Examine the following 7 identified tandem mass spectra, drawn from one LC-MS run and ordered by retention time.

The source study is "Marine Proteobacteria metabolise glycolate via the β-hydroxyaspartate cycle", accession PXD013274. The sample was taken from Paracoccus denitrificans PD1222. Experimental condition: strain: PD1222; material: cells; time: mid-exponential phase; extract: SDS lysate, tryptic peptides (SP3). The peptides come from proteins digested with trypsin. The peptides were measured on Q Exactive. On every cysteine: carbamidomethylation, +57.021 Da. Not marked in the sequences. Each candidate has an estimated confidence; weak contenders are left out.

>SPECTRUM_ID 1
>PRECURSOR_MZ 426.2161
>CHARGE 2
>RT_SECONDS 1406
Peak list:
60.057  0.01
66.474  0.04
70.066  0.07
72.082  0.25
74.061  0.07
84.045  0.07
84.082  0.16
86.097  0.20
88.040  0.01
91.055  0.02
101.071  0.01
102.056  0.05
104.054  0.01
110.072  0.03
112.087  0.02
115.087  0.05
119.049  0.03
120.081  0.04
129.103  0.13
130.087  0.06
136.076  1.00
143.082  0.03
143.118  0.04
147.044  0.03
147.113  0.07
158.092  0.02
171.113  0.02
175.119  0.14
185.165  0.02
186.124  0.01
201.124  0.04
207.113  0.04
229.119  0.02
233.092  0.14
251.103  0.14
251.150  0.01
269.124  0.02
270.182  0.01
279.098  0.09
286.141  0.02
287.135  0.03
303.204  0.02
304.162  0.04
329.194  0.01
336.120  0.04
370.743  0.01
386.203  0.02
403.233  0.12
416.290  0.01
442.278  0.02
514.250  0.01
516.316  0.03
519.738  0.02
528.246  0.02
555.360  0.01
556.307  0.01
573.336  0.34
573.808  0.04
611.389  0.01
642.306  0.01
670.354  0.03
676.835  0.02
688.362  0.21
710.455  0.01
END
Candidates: {"YDGLVER": "99%"}
Theoretical neutral mass: 850.4185 Da
Mass error: -1.0 ppm
Taxon: Paracoccus denitrificans
Order not shown by the fragments: none
Fragment annotation: imm. V (72.082), imm. E-H2O (84.045), imm. L/I (86.097), imm. D (88.040), imm. E (102.056), imm. R-NH3 (112.087), imm. Y (136.076), GL-CO internal (143.118), y1-NH3 (158.092), GL internal (171.113), y1 (175.119), VE-CO internal (201.124), VE internal (229.119), a2 (251.103), GLV internal (270.182), b2 (279.098), DGL internal (286.141), y2-NH3 (287.135), y2 (304.162), b3 (336.120), y3-NH3 (386.203), y3 (403.233), y4 (516.316), y5-NH3 (556.307), y5 (573.336), y6-H2O (670.354), y6 (688.362)

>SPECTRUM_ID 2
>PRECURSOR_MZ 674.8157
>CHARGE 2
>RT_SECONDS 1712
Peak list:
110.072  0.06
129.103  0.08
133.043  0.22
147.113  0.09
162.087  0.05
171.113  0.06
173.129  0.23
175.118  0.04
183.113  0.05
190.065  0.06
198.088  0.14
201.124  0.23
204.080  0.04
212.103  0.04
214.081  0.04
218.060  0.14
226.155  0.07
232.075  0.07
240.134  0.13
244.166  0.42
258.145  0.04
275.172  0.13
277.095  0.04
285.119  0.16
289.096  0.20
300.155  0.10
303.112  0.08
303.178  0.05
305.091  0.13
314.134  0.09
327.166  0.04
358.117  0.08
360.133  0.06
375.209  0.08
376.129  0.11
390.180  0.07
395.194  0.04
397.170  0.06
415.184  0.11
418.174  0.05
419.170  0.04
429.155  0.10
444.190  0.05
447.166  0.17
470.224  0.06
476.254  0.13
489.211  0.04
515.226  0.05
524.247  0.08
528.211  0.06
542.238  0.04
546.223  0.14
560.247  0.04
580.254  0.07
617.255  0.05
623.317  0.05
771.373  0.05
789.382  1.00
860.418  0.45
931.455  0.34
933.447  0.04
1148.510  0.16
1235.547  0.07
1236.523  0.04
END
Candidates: {"LSGCAAPTDTMPK": "99%"}
Theoretical neutral mass: 1347.6163 Da
Mass error: +0.4 ppm
Taxon: Paracoccus denitrificans
Order not shown by the fragments: P7-D9
Fragment annotation: y1-H2O (129.103), imm. C(cam) (133.043), y1 (147.113), a2 (173.129), b2-H2O (183.113), GC-CO internal (190.065), b2 (201.124), CA-CO internal (204.080), GC internal (218.060), y2-H2O (226.155), CA internal (232.075), b3-H2O (240.134), y2 (244.166), b3 (258.145), GCA internal (289.096), CAA internal (303.112), SGC internal (305.091), PTD internal (314.134), GCAA internal (360.133), y3 (375.209), SGCA internal (376.129), a4 (390.180), y7^2 (395.194), PTDT internal (415.184), b4 (418.174), y4 (476.254), b5 (489.211), b6-H2O (542.238), PTDTM internal (546.223), b6 (560.247), y7-H2O (771.373), y7 (789.382), y8 (860.418), y9 (931.455), y11 (1148.510), y12 (1235.547)

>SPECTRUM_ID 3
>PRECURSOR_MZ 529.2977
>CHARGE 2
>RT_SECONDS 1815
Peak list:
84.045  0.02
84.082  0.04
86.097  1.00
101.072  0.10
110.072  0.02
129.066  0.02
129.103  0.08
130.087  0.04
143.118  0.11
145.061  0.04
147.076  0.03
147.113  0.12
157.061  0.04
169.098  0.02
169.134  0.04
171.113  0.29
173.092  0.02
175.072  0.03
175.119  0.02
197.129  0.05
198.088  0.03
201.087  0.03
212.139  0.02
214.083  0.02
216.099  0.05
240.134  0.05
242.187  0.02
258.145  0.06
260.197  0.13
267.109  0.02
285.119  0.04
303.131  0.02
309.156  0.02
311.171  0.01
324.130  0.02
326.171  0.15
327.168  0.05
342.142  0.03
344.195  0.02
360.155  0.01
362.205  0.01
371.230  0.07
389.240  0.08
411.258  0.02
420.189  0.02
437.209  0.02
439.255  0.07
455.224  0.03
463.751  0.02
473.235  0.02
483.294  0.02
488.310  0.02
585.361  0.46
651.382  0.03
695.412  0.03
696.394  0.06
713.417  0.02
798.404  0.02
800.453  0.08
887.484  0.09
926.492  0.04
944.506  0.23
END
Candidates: {"LGSSQPVELK": "99%"}
Theoretical neutral mass: 1056.5815 Da
Mass error: -0.6 ppm
Taxon: Paracoccus denitrificans
Order not shown by the fragments: none
Fragment annotation: imm. E-H2O (84.045), imm. K-NH3 (84.082), imm. L/I (86.097), imm. Q (101.072), y1-H2O (129.103), y1-NH3 (130.087), a2 (143.118), GS internal (145.061), SS-CO internal (147.076), y1 (147.113), SS-H2O internal (157.061), PV-CO internal (169.134), b2 (171.113), SS internal (175.072), PV internal (197.129), SQ-H2O internal (198.088), SQ internal (216.099), b3-H2O (240.134), y2-H2O (242.187), b3 (258.145), y2 (260.197), SSQ-H2O internal (285.119), SSQ internal (303.131), PVE internal (326.171), b4-H2O (327.168), y3-H2O (371.230), y3 (389.240), PVEL internal (439.255), b5-H2O (455.224), y9-H2O^2 (463.751), b5 (473.235), y4 (488.310), y5 (585.361), y6-H2O (695.412), y6-NH3 (696.394), y6 (713.417), b8 (798.404), y7 (800.453), y8 (887.484), y9-H2O (926.492), y9 (944.506)

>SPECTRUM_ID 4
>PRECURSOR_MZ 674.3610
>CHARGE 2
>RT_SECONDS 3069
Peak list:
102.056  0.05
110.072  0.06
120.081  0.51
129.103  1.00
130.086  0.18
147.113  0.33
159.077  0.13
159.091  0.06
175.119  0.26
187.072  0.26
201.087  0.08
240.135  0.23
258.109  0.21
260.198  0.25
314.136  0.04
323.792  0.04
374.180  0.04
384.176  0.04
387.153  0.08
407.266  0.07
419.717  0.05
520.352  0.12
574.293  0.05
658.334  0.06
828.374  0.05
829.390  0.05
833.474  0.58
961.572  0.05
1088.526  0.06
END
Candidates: {"GEAEKPTDIFLK": "99%"}
Theoretical neutral mass: 1346.7082 Da
Mass error: -0.5 ppm
Taxon: Paracoccus denitrificans
Order not shown by the fragments: G1-E2, P6-D8
Fragment annotation: imm. E (102.056), imm. F (120.081), y1-H2O (129.103), y1-NH3 (130.086), y1 (147.113), a2 (159.077), b2 (187.072), EA internal (201.087), b3 (258.109), y2 (260.198), PTD internal (314.136), b4 (387.153), y3 (407.266), y4 (520.352), PTDIF internal (574.293), b8 (828.374), y7 (833.474), y8 (961.572), b10 (1088.526)

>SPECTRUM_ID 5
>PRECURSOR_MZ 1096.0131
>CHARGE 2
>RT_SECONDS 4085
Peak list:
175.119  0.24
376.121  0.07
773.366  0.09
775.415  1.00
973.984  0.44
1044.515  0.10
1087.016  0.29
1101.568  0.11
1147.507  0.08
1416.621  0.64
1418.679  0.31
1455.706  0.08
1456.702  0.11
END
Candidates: {"EDMLAGRPYNPGDGELVAMR": "90%"}
Theoretical neutral mass: 2190.0198 Da
Mass error: -3.7 ppm
Taxon: Paracoccus denitrificans
Order not shown by the fragments: E1-D2, L4-R7, P8-N10, P11-D13, G14-M19
Fragment annotation: y1 (175.119), b3 (376.121), b7 (773.366), y7 (775.415), y18^2 (973.984), y10 (1044.515), p-H2O^2 (1087.016), b13 (1416.621), y13 (1418.679)

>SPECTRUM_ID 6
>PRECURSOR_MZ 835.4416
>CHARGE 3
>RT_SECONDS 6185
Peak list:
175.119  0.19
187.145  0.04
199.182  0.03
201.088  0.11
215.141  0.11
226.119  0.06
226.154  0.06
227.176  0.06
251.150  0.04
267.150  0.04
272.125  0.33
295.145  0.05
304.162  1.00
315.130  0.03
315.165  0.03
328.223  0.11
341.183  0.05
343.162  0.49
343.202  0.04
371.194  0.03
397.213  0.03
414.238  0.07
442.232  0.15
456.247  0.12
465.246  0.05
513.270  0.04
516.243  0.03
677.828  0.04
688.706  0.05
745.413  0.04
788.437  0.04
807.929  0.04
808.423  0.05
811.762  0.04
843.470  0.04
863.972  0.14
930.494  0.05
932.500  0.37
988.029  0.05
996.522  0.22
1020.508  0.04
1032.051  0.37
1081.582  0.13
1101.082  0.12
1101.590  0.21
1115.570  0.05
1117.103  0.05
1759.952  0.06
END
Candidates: {"AAEAVAQHLESLILEGSLRPDER": "99%"}
Theoretical neutral mass: 2503.3031 Da
Mass error: -0.0 ppm
Taxon: Paracoccus denitrificans
Order not shown by the fragments: A2-E3, L9-E10, S11-E15, G16-R19, P20-D21
Fragment annotation: y1 (175.119), LI-CO internal (199.182), AE internal (201.088), LI internal (227.176), HL internal (251.150), b3 (272.125), y2 (304.162), a4 (315.165), b4 (343.162), AEAV internal (371.194), a5 (414.238), b5 (442.232), y8^2 (465.246), b6 (513.270), y4 (516.243), b16-H2O^2 (807.929), b16-NH3^2 (808.423), y22^3 (811.762), y15^2 (863.972), y16^2 (932.500), y17-NH3^2 (988.029), y17^2 (996.522), b10 (1020.508), y18^2 (1032.051), y19^2 (1081.582), b21^2 (1101.082), b21^2 13C (1101.590), y20^2 (1117.103)

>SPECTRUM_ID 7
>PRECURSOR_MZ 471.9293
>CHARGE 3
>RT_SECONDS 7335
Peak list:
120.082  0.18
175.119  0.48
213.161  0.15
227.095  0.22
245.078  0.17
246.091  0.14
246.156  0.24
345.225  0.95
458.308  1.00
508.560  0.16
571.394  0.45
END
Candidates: {"EWGLIDEILVAR": "90%"}
Theoretical neutral mass: 1412.7664 Da
Mass error: -0.2 ppm
Taxon: Paracoccus denitrificans
Order not shown by the fragments: E1-E7
Fragment annotation: y1 (175.119), LV internal (213.161), DE internal (245.078), y2 (246.156), y3 (345.225), y4 (458.308), y5 (571.394)